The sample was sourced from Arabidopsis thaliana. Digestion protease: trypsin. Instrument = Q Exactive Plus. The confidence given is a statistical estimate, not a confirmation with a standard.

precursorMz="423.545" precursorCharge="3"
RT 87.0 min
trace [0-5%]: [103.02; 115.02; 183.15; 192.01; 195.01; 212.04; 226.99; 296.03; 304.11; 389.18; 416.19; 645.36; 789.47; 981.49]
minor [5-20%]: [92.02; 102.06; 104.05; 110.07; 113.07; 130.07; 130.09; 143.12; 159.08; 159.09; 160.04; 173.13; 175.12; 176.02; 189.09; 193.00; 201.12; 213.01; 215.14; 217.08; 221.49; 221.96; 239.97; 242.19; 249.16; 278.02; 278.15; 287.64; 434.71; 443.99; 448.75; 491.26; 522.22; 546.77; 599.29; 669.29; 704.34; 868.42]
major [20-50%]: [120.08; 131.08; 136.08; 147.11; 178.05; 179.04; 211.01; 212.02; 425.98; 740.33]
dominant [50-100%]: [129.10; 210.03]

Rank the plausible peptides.
1. ASELKAFDEMK | 99%

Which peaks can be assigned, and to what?
102.06 is imm. E, 104.05 is imm. M, 120.08 is imm. F, 129.10 is y1-H2O, 130.09 is y1-NH3, 131.08 is a2, 147.11 is y1, 159.08 is b2, 278.15 is y2, 389.18 is y3-H2O, 434.71 is y7++, 491.26 is y8++, 522.22 is y4, 546.77 is y9-H2O++, 599.29 is y10++, 669.29 is y5, 740.33 is y6, 868.42 is y7

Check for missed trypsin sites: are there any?
The peptide has 1, after K5.

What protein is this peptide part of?
Probable 2-oxoacid dependent dioxygenase (GSL-OH, Q9SKK4), residues 8 to 18; the same sequence is also encoded elsewhere (other genes: 2).